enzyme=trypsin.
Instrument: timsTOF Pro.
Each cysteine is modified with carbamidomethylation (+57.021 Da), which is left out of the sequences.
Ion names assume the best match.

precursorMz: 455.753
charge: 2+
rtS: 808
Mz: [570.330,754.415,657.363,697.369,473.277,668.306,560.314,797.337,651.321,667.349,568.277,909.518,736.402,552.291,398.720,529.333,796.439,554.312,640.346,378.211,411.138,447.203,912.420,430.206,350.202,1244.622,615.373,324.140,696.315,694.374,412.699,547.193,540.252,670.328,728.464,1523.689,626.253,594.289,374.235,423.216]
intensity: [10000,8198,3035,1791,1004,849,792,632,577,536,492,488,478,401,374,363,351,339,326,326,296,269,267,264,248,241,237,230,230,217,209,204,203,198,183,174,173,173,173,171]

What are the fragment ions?
ion	m/z
y4	473.277
y5	570.330
y6-NH3	640.346
y6	657.363
b8	736.402
y7	754.415

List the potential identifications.
GVPSPGQIR, very high

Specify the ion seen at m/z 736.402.
m/z 736.402, ion b8, the first 8 residues (GVPSPGQI), charge 1+.